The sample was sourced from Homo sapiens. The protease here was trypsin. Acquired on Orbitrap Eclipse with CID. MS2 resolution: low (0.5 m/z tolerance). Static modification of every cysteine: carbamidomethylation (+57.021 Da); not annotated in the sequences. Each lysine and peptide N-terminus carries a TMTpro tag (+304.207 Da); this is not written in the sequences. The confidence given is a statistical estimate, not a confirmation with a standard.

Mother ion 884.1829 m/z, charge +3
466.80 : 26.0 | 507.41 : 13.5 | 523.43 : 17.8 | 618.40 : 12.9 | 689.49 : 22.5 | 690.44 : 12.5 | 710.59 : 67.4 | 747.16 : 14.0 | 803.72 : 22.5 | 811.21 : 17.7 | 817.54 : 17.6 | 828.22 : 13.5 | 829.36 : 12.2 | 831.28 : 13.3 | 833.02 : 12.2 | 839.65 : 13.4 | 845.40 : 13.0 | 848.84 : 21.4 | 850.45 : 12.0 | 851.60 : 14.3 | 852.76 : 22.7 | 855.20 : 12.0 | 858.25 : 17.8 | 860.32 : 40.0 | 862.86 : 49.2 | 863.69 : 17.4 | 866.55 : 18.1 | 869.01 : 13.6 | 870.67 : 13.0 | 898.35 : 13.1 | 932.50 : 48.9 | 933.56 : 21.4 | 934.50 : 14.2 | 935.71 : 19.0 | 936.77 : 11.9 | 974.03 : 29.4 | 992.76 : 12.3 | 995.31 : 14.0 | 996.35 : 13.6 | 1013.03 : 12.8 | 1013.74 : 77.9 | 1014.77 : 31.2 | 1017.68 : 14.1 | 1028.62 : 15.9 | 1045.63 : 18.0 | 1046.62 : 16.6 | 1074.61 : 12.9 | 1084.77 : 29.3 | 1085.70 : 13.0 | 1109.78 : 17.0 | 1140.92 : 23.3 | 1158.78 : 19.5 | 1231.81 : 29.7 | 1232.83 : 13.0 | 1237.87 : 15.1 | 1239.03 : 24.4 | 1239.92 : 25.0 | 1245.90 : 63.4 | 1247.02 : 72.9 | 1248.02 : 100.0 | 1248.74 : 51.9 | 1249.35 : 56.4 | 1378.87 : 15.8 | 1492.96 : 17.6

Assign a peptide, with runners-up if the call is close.
QANAQDIINFFAPLKPVR, almost certain, 99%

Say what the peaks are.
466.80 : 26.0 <?> | 507.41 : 13.5 <y6++> | 523.43 : 17.8 <?> | 618.40 : 12.9 <b3+> | 689.49 : 22.5 <b4+> | 690.44 : 12.5 <b4+ M+1> | 710.59 : 67.4 <b10++> | 747.16 : 14.0 <y10++> | 803.72 : 22.5 <y11++ or y4+> | 811.21 : 17.7 <?> | 817.54 : 17.6 <b5+> | 828.22 : 13.5 <?> | 829.36 : 12.2 <?> | 831.28 : 13.3 <?> | 833.02 : 12.2 <?> | 839.65 : 13.4 <?> | 845.40 : 13.0 <?> | 848.84 : 21.4 <?> | 850.45 : 12.0 <?> | 851.60 : 14.3 <?> | 852.76 : 22.7 <?> | 855.20 : 12.0 <?> | 858.25 : 17.8 <?> | 860.32 : 40.0 <y12++> | 862.86 : 49.2 <?> | 863.69 : 17.4 <?> | 866.55 : 18.1 <?> | 869.01 : 13.6 <?> | 870.67 : 13.0 <?> | 898.35 : 13.1 <?> | 932.50 : 48.9 <b6+> | 933.56 : 21.4 <b6+ M+1> | 934.50 : 14.2 <?> | 935.71 : 19.0 <?> | 936.77 : 11.9 <?> | 974.03 : 29.4 <?> | 992.76 : 12.3 <?> | 995.31 : 14.0 <?> | 996.35 : 13.6 <?> | 1013.03 : 12.8 <?> | 1013.74 : 77.9 <y6+> | 1014.77 : 31.2 <y6+ M+1> | 1017.68 : 14.1 <?> | 1028.62 : 15.9 <b7-NH3+> | 1045.63 : 18.0 <b7+> | 1046.62 : 16.6 <?> | 1074.61 : 12.9 <?> | 1084.77 : 29.3 <y7+> | 1085.70 : 13.0 <y7+ M+1> | 1109.78 : 17.0 <y17++> | 1140.92 : 23.3 <b15++> | 1158.78 : 19.5 <b8+> | 1231.81 : 29.7 <y8+> | 1232.83 : 13.0 <y8+ M+1> | 1237.87 : 15.1 <?> | 1239.03 : 24.4 <b17++> | 1239.92 : 25.0 <?> | 1245.90 : 63.4 <?> | 1247.02 : 72.9 <?> | 1248.02 : 100.0 <?> | 1248.74 : 51.9 <?> | 1249.35 : 56.4 <?> | 1378.87 : 15.8 <y9+> | 1492.96 : 17.6 <y10+>

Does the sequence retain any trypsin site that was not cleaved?
Count: 0.

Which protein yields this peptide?
G-rich sequence factor 1 (GRSF1, Q12849), residues 411 to 428.